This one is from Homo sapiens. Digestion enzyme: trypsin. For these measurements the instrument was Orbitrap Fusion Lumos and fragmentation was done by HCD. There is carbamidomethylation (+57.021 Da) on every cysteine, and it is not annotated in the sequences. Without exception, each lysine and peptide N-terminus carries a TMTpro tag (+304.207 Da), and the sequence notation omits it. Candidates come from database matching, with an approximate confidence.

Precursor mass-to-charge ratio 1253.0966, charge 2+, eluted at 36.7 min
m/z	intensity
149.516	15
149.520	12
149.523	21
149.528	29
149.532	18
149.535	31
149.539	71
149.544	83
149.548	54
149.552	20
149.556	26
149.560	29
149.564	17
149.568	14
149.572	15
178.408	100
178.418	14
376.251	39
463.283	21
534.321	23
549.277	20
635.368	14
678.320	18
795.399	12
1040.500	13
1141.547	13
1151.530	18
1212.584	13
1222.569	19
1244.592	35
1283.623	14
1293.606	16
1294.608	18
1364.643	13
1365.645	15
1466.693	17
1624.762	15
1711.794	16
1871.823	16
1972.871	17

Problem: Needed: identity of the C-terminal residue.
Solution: R (arginine).

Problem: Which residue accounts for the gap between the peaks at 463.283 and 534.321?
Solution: Gap: 71.038 | Match: alanine (A) | Residue mass: 71.037

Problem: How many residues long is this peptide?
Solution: It has 22 residues.

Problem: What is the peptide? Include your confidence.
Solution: ASATCSSATAAASSGLEEWTSR (firm, 99%)

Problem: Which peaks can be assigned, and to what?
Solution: b1 = 376.251; b2 = 463.283; b3 = 534.321; y4 = 549.277; b4 = 635.368; y5 = 678.320; b5 = 795.399; b8 = 1040.500; b9 = 1141.547; y10 = 1151.530; b10 = 1212.584; y11 = 1222.569; precursor-NH3++ = 1244.592; b11 = 1283.623; y12 = 1293.606; y12 13C = 1294.608; y13 = 1364.643; y13 13C = 1365.645

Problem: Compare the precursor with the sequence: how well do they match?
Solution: The calculated m/z is 1253.0960, so the error is +0.5 ppm.